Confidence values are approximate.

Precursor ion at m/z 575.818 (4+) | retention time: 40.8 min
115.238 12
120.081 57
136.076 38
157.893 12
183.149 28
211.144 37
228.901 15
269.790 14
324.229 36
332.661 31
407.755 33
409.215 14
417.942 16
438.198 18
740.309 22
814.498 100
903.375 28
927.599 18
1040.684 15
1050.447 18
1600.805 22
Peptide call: ATGHQNMYFPLLIPESLLKK, strong, 90%
Monoisotopic mass: 2299.2399 Da; Matched intensity: 74%; Cleavages seen: 6 of 19; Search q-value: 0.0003; From protein: Proline--tRNA ligase (proS, A0A4P9CCC4); Taxon: Eubacterium maltosivorans; Measured neutral mass: 2299.243 Da; Order taken from the database: A1-M7, P10-L11, P14-K20
Peak labels:
Imm-F	120.08
Imm-Y	136.08
internal PL-28	183.15
internal PL	211.14
internal PLL	324.23
y7^2+	407.76
b7	740.31
y7	814.50
b8	903.38
y8	927.60
y9	1040.68
b9	1050.45

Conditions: organism=Eubacterium maltosivorans. Conditions of this sample: material: cells; medium: basal medium with 2.5 g/L peptone and 2.5 g/L yeast extract; treatment: carnitine; dose: 20 mM; time: late exponential phase. Digestion enzyme: trypsin. Run on Orbitrap Exploris 480, fragmented with HCD.